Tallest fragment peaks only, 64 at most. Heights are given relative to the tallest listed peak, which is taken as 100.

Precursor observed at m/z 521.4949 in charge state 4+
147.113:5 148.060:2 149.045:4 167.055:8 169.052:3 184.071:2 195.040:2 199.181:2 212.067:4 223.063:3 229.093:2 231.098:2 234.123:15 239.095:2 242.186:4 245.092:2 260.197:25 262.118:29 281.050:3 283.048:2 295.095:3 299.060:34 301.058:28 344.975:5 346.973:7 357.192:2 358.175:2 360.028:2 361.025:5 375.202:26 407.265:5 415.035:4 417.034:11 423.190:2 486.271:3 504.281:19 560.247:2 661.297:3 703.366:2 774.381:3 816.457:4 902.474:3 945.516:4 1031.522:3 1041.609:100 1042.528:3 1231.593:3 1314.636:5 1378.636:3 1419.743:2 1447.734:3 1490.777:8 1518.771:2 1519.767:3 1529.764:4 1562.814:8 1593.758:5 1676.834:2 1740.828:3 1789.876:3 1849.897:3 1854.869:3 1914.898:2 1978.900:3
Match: NNNFSKM[+15.9949]AEEKLTHKM[+15.9949]E
Match confidence: 90%
Elemental formula: C86H139N25O31S2 | Calculated mass: 2081.9510 Da | Intensity explained: 12% | Bond coverage: 13 of 16 | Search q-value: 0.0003 | Species: Homo sapiens | Residues the ladder does not order: S5-K6, A8-E9
Interpreted peaks: 148.060 y1; 212.067 b2-NH3; 229.093 b2; 231.098 y2-CH4SO; 295.095 y2; 423.190 y3; 560.247 y4; 661.297 y5; 774.381 y6; 902.474 y7; 1031.522 y8; 1231.593 y10; 1314.636 y11-CH4SO; 1378.636 y11; 1529.764 y13-CH4SO; 1593.758 y13; 1676.834 y14-CH4SO; 1740.828 y14; 1854.869 y15

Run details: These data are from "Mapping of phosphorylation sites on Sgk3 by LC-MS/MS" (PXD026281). The analysed material came from Homo sapiens. Recorded for this sample: strain: HEK 293T cells (expression host); material: purified recombinant Sgk3 protein; extract: GluC digest. Proteolysis was carried out with Glu-C. The measurements were made on Q Exactive. Multiply charged fragments may be listed at their singly charged m/z, since the data were charge-deconvoluted.